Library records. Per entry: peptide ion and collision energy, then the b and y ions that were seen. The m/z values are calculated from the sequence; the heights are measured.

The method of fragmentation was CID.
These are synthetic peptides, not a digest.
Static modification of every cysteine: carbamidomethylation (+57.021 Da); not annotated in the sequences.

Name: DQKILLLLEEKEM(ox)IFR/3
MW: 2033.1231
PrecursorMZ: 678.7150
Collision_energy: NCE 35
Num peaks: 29
244.093 5 b2
322.187 5 y2
372.188 5 b3
420.226 6 y6^2+
435.271 3 y3
484.747 5 y7^2+
485.272 22 b4
549.268 3 y8^2+
582.307 8 y4
598.356 13 b5
605.810 10 y9^2+
662.352 21 y10^2+
711.440 22 b6
718.895 29 y11^2+
726.919 2 b12^2+
775.437 78 y12^2+
800.437 27 b13^2+
824.524 10 b7
831.979 100 y13^2+
839.444 8 y6
856.979 2 b14^2+
896.026 87 y14^2+
930.513 2 b15^2+
937.608 5 b8
968.487 6 y7
1066.651 3 b9
1097.530 6 y8
1195.693 2 b10
1210.614 2 y9

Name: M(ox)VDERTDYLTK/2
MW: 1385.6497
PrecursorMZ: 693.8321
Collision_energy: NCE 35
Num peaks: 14
248.160 24 y2
361.245 12 y3
362.138 18 b3
513.714 71 b8^2+
524.308 100 y4
570.780 18 y9^2+
620.314 12 y10^2+
863.356 94 b7
896.484 12 y7
1025.526 24 y8
1026.420 35 b8
1139.504 47 b9
1140.553 29 y9
1240.551 24 b10

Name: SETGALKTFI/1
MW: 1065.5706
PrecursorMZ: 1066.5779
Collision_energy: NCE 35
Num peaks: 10
446.188 10 b5
508.313 24 y4
559.272 30 b6
621.397 14 y5
687.367 22 b7
692.434 2 y6
749.456 7 y7
788.415 100 b8
850.503 27 y8
935.483 99 b9

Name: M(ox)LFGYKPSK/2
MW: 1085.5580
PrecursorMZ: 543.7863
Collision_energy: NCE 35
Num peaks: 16
234.145 7 y2
261.127 25 b2
331.198 34 y3
408.195 40 b3
413.727 18 y7^2+
459.293 14 y4
465.217 3 b4
470.733 4 b8^2+
622.356 11 y5
628.280 16 b5
679.377 74 y6
756.375 8 b6
826.446 100 y7
853.428 2 b7
939.530 4 y8
940.460 7 b8

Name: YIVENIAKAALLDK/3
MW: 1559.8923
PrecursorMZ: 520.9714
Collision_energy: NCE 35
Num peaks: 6
277.155 8 b2
501.785 1 b9^2+
528.824 1 y10^2+
593.346 7 y11^2+
642.880 100 y12^2+
699.422 6 y13^2+

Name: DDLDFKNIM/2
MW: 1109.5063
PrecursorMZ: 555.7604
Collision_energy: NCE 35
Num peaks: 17
231.061 6 b2
263.142 4 y2
344.145 10 b3
377.185 2 y3
424.693 3 b7^2+
440.733 14 y7^2+
459.172 21 b4
481.235 32 b8^2+
498.247 1 y8^2+
505.280 17 y4
606.241 13 b5
652.349 27 y5
734.336 5 b6
767.376 40 y6
848.378 22 b7
880.460 12 y7
961.463 100 b8

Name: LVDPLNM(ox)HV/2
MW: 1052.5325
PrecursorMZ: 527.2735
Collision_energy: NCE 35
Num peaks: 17
213.160 30 b2
255.145 2 y2
315.157 2 y5^2+
328.187 39 b3
363.684 14 y6^2+
402.181 3 y3
421.197 79 y7^2+
425.239 8 b4
468.734 19 b8^2+
470.731 12 y8^2+
516.224 7 y4
538.324 2 b5
629.308 3 y5
652.366 2 b6
726.360 75 y6
841.387 100 y7
940.456 1 y8

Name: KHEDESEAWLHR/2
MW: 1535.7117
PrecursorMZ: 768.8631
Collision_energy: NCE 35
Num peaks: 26
266.161 1 b2
312.178 4 y2
395.204 3 b3
425.262 7 y3
428.178 3 b7^2+
510.231 8 b4
514.251 1 y8^2+
571.765 2 y9^2+
611.341 5 y4
613.278 2 b10^2+
636.286 3 y10^2+
639.273 3 b5
682.378 7 y5
704.816 100 y11^2+
726.305 4 b6
811.421 2 y6
855.348 4 b7
898.453 10 y7
926.385 3 b8
1027.496 12 y8
1112.464 5 b9
1142.522 15 y9
1225.548 3 b10
1271.565 14 y10
1362.607 3 b11
1408.624 2 y11

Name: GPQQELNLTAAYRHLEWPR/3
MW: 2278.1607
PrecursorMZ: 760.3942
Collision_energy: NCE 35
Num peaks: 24
272.172 2 y2
283.140 3 b3
411.199 5 b4
458.251 9 y3
497.272 3 y7^2+
540.241 5 b5
578.804 7 y8^2+
587.294 3 y4
614.323 9 y9^2+
649.841 10 y10^2+
653.325 3 b6
700.378 23 y5
790.402 2 b14^2+
813.929 22 y13^2+
837.437 3 y6
846.944 2 b15^2+
870.471 72 y14^2+
880.452 1 b8
911.466 10 b16^2+
934.992 79 y15^2+
981.500 2 b9
999.021 100 y16^2+
1004.505 3 b17^2+
1063.051 32 y17^2+